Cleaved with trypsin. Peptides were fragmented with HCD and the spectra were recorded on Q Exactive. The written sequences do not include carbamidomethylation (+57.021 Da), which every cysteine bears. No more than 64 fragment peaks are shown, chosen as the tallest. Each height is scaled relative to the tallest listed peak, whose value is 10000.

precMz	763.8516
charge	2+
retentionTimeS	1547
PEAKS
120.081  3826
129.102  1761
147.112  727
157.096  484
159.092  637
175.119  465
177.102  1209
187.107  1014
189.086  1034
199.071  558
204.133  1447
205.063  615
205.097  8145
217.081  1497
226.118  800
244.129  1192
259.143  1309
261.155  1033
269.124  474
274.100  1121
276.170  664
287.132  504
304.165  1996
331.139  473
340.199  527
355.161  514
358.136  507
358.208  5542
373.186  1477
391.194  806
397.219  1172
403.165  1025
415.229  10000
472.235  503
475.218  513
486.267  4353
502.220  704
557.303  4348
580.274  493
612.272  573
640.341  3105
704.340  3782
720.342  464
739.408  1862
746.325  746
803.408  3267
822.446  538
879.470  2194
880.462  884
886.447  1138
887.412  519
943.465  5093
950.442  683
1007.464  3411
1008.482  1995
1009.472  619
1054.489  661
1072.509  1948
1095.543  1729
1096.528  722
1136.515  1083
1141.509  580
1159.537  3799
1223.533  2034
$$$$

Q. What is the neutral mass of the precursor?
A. By the relation M = (m/z − 1.00728) × 2, M is 1525.689 Da.

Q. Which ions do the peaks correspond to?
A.
m/z 147.112: y1+
m/z 204.133: y2+
m/z 261.155: y3+
m/z 358.208: y4+
m/z 415.229: y5+
m/z 486.267: y6+
m/z 557.303: y7+
m/z 704.340: y8+
m/z 803.408: y9+
m/z 950.442: y10+
m/z 1007.464: y11+
m/z 1136.515: y12+
m/z 1223.533: y13+
m/z 612.272: y13++
m/z 205.097: b2+
m/z 304.165: b3+
m/z 391.194: b4+
m/z 129.102: y1-H2O+
m/z 187.107: y2-NH3+
m/z 244.129: y3-NH3+
m/z 340.199: y4-H2O+
m/z 640.341: y8-CH4SO+
m/z 739.408: y9-CH4SO+
m/z 886.447: y10-CH4SO+
m/z 943.465: y11-CH4SO+
m/z 1072.509: y12-CH4SO+
m/z 1159.537: y13-CH4SO+
m/z 580.274: y13-CH4SO++
m/z 373.186: b4-H2O+
m/z 177.102: a2+
m/z 276.170: a3+
m/z 157.096: GV internal
m/z 189.086: SE-CO internal
m/z 199.071: SE-H2O internal
m/z 205.063: GM[Oxidation] internal
m/z 217.081: SE internal
m/z 226.118: AGP internal
m/z 269.124: GPGG internal
m/z 274.100: SEG internal
m/z 120.081: imm. F

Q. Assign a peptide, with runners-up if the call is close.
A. FGVSEGM[Oxidation]VM[Oxidation]AAGPGGK, firm